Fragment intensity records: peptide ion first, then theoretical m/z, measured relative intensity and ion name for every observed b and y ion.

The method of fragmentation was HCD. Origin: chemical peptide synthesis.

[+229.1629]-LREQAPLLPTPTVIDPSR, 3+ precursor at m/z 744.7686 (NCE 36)
175.1190	9	y1
314.7026	2	b3²⁺
343.2543	1	b1
359.2037	100	y3
378.7319	3	b4²⁺
414.2505	8	b5²⁺
442.7455	17	y8²⁺
462.7769	33	b6²⁺
474.2307	5	y4
493.2693	2	y9²⁺
499.3554	1	b2
519.3189	62	b7²⁺
541.7957	1	y10²⁺
575.8609	49	b8²⁺
587.3148	10	y5
624.3873	6	b9²⁺
628.3979	2	b3
674.9111	12	b10²⁺
686.3832	11	y6
756.4565	2	b4
773.9614	4	b12²⁺
787.4308	12	y7
823.4955	2	b13²⁺
827.4937	8	b5
867.4753	2	y16²⁺
884.4836	44	y8
924.5464	1	b6
937.5511	10	b15²⁺
985.5313	10	y9
1037.6305	28	b7
1082.5841	53	y10
1150.7146	37	b8
1195.6681	4	y11
1308.7522	1	y12
1348.8149	6	b10
1405.8049	2	y13

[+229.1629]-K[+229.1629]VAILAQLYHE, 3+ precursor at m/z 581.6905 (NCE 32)
285.1194	43	y2
294.2177	3	b1²⁺
343.7519	3	b2²⁺
379.2704	8	b3²⁺
435.8125	10	b4²⁺
448.1827	6	y3
492.3545	15	b5²⁺
527.8730	22	b6²⁺
561.2667	1	y4
591.9023	100	b7²⁺
648.4444	53	b8²⁺
729.9761	12	b9²⁺
760.3624	1	y6
1054.7389	2	b6
1182.7975	2	b7

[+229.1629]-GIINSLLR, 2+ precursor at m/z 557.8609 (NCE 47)
175.1190	100	y1
287.1917	35	b1
288.2030	11	y2
400.2757	71	b2
401.2871	14	y3
488.3191	6	y4
513.3598	46	b3
602.3621	7	y5
627.4027	60	b4
714.4348	45	b5
715.4461	18	y6
827.5188	4	b6
828.5302	4	y7

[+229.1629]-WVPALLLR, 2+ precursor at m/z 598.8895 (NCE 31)
175.1190	88	y1
288.2030	5	y2
416.2495	79	b1
515.3179	79	b2
682.4610	100	y6
781.5294	50	y7
796.4919	71	b5
909.5759	61	b6
1022.6600	34	b7

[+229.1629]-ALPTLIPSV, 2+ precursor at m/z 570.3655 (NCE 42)
118.0863	2	y1
205.1183	31	y2
301.2073	54	b1
302.1711	62	y3
414.2914	100	b2
511.3441	5	b3
612.3918	74	b4
725.4759	48	b5
838.5599	6	b6

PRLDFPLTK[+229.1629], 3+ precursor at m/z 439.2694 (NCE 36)
241.6397	14	b4²⁺
254.1611	8	b2
315.1739	2	b5²⁺
363.7003	7	b6²⁺
367.2452	2	b3
376.2757	41	y1
477.3234	100	y2
482.2722	99	b4
590.4075	20	y3
629.3406	76	b5
687.4603	2	y4
726.3933	1	b6
839.4774	2	b7

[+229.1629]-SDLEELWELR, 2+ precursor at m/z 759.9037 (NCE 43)
175.1190	73	y1
288.2030	84	y2
317.2022	15	b1
417.2456	8	y3
432.2292	75	b2
545.3132	24	b3
603.3250	9	y4
674.3558	51	b4
716.4090	21	y5
803.3984	100	b5
845.4516	13	y6
916.4825	45	b6
974.4942	7	y7
1087.5782	26	y8
1102.5618	9	b7
1202.6052	4	y9
1231.6044	6	b8
1344.6885	6	b9

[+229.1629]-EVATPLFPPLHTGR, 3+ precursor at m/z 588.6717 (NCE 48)
175.1190	21	y1
232.1404	10	y2
235.6271	19	y4²⁺
292.1692	6	y5²⁺
333.1881	25	y3
340.6956	18	y6²⁺
359.2128	84	b1
389.2219	9	y7²⁺
458.2812	81	b2
470.2470	35	y4
529.3184	100	b3
583.3311	18	y5
618.3484	1	y11²⁺
630.3660	99	b4
680.3839	49	y6
727.4188	4	b5
777.4366	33	y7
840.5028	10	b6
924.5050	4	y8
1037.5891	1	y9

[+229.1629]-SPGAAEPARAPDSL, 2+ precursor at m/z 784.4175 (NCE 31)
219.1339	1	y2
317.2022	65	b1
431.2137	9	y4
471.2765	2	b3
502.2508	4	y5
533.7958	17	b9²⁺
542.3136	6	b4
569.3143	8	b10²⁺
613.3507	5	b5
617.8407	1	b11²⁺
626.3200	10	y13²⁺
658.3519	2	y6
675.3542	100	b12²⁺
718.8702	6	b13²⁺
742.3933	31	b6
826.4418	28	y8
910.4832	2	b8
955.4843	3	y9
1026.5215	4	y10
1097.5586	1	y11
1154.5801	2	y12
1251.6328	33	y13

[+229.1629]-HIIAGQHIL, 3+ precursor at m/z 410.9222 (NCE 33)
184.1182	6	b1²⁺
240.6602	4	b2²⁺
245.1860	3	y2
297.2023	5	b3²⁺
332.7208	7	b4²⁺
361.2315	4	b5²⁺
367.2291	100	b1
382.2449	10	y3
425.2608	5	b6²⁺
480.3132	57	b2
493.7903	2	b7²⁺
567.3250	4	y5
593.3973	9	b3
638.3621	10	y6
664.4344	3	b4
721.4558	6	b5
751.4461	2	y7
849.5144	13	b6

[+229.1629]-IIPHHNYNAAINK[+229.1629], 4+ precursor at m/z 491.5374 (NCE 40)
343.2543	26	b1
345.7286	4	b4²⁺
376.2757	71	y1
406.8909	7	b8³⁺
414.2581	24	b5²⁺
430.5699	1	b9³⁺
456.3383	57	b2
471.2796	70	b6²⁺
490.3187	100	y2
552.8112	30	b7²⁺
553.3911	4	b3
603.4027	43	y3
609.8327	66	b8²⁺
637.3462	4	y9²⁺
645.3513	29	b9²⁺
674.4398	4	y4
680.8698	5	b10²⁺
690.4500	71	b4
827.5089	5	b5
941.5519	2	b6